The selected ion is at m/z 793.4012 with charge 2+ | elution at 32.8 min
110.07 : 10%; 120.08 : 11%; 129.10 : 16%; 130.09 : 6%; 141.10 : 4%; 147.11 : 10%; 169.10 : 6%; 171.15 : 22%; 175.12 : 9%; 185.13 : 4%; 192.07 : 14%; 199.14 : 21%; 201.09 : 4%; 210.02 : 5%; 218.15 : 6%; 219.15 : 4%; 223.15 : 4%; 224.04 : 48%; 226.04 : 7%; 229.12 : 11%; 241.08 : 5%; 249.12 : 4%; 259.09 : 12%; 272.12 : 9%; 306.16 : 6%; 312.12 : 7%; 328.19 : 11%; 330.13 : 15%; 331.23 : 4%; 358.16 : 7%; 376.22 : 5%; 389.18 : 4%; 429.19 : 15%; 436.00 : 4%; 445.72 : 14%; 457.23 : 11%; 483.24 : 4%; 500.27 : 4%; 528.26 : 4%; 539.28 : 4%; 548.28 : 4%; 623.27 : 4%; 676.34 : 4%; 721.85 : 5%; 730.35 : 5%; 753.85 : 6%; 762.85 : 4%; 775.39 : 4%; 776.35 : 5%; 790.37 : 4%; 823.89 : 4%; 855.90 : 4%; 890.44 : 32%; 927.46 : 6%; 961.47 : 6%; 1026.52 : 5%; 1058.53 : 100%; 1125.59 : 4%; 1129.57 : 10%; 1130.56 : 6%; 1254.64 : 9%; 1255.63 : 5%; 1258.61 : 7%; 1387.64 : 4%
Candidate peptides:
- VVEEAPAPGITSEMR [0.99]
PTMs: none | Mass error: +3.8 ppm | Explained intensity: 58% | Precursor neutral mass: 1584.788 Da
Interpreted peaks: y(1) = 175.12, y(2) = 306.16, y(5) = 623.27, y(8) = 890.44, y(8)++ = 445.72, y(9) = 961.47, y(10) = 1058.53, y(11) = 1129.57, y(12) = 1258.61, y(13) = 1387.64, b(2) = 199.14, b(3) = 328.19, b(4) = 457.23, b(5) = 528.26, y(7)-NH3 = 776.35, b(8)-H2O = 775.39, a(2) = 171.15, a(5) = 500.27, internal-AP-CO = 141.10, internal-AP = 169.10, internal-EA = 201.09, internal-VE = 229.12, internal-EE-H2O = 241.08, internal-EE = 259.09, internal-EEA-H2O = 312.12, internal-EEA = 330.13, internal-VEE = 358.16, internal-VEEA = 429.19

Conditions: Digestion: trypsin. The mass spectrometer used for acquisition was Q Exactive HF.